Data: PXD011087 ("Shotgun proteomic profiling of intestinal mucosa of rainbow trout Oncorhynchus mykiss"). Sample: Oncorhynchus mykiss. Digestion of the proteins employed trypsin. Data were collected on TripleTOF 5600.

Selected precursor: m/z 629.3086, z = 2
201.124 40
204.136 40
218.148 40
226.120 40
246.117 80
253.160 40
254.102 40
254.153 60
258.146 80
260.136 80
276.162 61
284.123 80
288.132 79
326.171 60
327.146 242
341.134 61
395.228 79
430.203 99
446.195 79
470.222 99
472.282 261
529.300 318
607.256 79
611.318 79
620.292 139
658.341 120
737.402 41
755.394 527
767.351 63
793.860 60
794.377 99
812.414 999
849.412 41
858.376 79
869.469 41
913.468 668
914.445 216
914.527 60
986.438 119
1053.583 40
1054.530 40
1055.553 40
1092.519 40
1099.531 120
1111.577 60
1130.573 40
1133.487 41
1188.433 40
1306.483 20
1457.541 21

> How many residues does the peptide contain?
Peptide length = 12 residues.

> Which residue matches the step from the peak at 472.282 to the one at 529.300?
Subtraction gives 57.018, which matches the residue mass of glycine (G) (57.021).

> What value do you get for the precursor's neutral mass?
Neutral mass: 1256.603 Da; formula: (m/z − 1.00728) × 2.

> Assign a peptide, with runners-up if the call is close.
1. ASWTGPEGPVEK (prob. 0.99)

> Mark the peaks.
812.414 y8, 913.468 y9, 755.394 y7, 529.300 y5, 472.282 y4, 327.146 b3-H2O, 620.292 prec-H2O(2+), 1099.531 y10, 658.341 y6, 258.146 y2-H2O, 284.123 int(GPE), 288.132 int(WT), 446.195 b4, 326.171 int(PVE)

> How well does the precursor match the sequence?
By calculation the m/z is 629.3091, which means an error of -0.8 ppm.